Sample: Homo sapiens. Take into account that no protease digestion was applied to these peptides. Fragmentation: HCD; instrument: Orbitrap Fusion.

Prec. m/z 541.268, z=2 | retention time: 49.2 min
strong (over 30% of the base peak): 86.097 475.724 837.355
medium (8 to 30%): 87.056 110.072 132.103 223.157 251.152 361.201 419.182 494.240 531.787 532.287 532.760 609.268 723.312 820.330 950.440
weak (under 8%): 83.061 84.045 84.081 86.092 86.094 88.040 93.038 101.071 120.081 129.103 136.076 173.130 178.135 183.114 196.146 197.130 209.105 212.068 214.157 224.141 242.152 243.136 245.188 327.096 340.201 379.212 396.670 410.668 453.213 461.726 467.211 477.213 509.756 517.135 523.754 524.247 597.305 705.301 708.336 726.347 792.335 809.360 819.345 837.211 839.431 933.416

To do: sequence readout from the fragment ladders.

Charge 2+ and m/z 541.268 put the neutral mass of the precursor at 1080.521 Da.

b series, N-terminal end first, starting from the mass of a proton (1.007):
b2 251.152: +250.145 = possibly H + L/I
b3 379.212: +128.060 = Q
b4 494.240: +115.028 = D
b5 609.268: +115.028 = D
b6 723.312: +114.044 = N
b7 837.355: +114.043 = N
b8 950.440: +113.085 = L/I
Gap between the last b ion and the whole peptide (MH+, less water): 113.08 = L/I

Putting the steps together: {250.145}QDDNNLL. This is not a full sequence. Any L could be I.

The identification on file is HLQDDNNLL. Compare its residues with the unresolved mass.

HL weighs 250.143, for the gap of 250.145.
Total: 1080.520 Da calculated, 1080.521 Da from the precursor.

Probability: 99%
What each peak is: 84.045 immonium Q-NH3, 86.097 immonium L/I, 87.056 immonium N, 88.040 immonium D, 101.071 immonium Q, 110.072 immonium H, 132.103 y1, 214.157 int(LQ-CO), 223.157 a2, 242.152 int(LQ), 245.188 y2, 251.152 b2, 361.201 b3-H2O, 379.212 b3, 410.668 b7-NH3 2+, 419.182 b7 2+, 467.211 b8-NH3 2+, 475.724 b8 2+, 477.213 b4-NH3, 494.240 b4, 532.760 precursor-NH3 2+, 609.268 b5, 705.301 b6-H2O, 723.312 b6, 809.360 a7, 819.345 b7-H2O, 820.330 b7-NH3, 837.355 b7, 933.416 b8-NH3, 950.440 b8